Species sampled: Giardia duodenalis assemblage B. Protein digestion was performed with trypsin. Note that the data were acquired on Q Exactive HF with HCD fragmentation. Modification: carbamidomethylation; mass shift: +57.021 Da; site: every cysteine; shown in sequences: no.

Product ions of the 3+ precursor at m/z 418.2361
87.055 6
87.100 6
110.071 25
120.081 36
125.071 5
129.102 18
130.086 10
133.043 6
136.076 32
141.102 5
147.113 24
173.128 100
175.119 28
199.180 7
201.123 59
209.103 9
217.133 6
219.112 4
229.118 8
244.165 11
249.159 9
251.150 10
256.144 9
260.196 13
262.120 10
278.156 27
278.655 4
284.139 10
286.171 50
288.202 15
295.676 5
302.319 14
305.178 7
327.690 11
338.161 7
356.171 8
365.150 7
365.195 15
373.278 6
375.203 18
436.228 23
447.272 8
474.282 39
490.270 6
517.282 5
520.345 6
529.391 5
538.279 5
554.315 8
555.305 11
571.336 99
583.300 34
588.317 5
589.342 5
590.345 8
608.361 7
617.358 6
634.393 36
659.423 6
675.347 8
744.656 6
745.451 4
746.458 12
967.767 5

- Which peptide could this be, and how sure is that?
  VQHAFVPWLR
Reliability: almost certain
Also possible: none found

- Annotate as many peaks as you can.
  * 110.07 = immonium H
* 120.08 = immonium F
* 175.12 = y1
* 286.17 = y4 2+
* 288.20 = y2
* 356.17 = int(HAF)
* 365.20 = b3
* 436.23 = b4
* 474.28 = y3
* 554.32 = y4-NH3
* 555.31 = a5
* 571.34 = y4
* 583.30 = b5

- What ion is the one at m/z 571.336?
  m/z 571.336 represents y4, namely the last 4 residues (PWLR), charge 1+.

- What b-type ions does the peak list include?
  b3, b4 and b5.

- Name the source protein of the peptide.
  Dynein-like protein/ thioredoxin family (QR46_3697, A0A132NQM3), residues 63 to 72.